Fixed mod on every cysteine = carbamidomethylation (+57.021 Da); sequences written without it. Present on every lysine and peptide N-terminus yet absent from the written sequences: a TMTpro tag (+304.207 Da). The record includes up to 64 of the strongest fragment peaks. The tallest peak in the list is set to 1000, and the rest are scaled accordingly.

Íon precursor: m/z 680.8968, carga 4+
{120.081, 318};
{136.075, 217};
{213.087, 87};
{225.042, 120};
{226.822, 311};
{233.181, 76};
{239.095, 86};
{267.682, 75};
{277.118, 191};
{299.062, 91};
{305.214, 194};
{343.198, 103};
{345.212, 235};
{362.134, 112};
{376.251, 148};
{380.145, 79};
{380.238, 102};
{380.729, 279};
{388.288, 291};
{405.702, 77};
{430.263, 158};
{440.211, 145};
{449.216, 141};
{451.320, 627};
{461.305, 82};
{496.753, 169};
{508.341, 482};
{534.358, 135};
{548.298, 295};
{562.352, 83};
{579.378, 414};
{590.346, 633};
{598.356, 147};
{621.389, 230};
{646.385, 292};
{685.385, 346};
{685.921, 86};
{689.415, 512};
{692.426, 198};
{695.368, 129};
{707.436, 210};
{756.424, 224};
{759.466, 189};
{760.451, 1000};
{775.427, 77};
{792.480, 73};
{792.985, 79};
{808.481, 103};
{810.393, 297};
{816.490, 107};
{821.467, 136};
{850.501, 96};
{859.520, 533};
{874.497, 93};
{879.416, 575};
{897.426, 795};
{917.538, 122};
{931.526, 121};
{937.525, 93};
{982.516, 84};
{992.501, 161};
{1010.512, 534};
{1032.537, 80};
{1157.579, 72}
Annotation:
  136.075 immonium Y
  305.214 whole tag
  362.134 int(YDT-H2O)
  376.251 b1
  380.145 int(YDT)
  451.320 y1
  508.341 y2
  562.352 a3
  579.378 y3
  590.346 b3
  689.415 b4
  707.436 y4
  760.451 b5
  792.480 y9(2+)
  792.985 y9(2+) 13C
  808.481 y5
  859.520 b6
  931.526 y11(2+)
  937.525 y6
What it could be:
- AVDVAVYDTIKETQAGK	0.99
Mass error: +0.1 ppm; Matched intensity: 40%; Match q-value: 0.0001; Protein's organism: Bdellovibrio bacteriovorus; Precursor neutral mass: 2719.558 Da; Stretches of unproven order: V2-D3, Y7-D8, T9-K11
Probable second peptide in the scan: AGDFDSLFEASM[+15.9949]K, charge 3, m/z 681.35; its peaks: b3 548.298, y2 598.356, y3 685.385, b4 695.368, y4 756.424, b5 810.393, b6 897.426, b7 1010.512, y6 1032.537, b8 1157.579

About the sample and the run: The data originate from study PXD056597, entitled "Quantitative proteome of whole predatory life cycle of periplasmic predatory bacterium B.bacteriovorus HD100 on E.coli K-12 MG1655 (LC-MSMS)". Sample species: Bdellovibrio bacteriovorus HD100. Experimental condition: strain: HD100 and K-12 MG1655; material: cell pellet; genotype: wild type; medium: Ca/HEPES buffer. Digested with trypsin. The spectra were recorded on Orbitrap Fusion Lumos.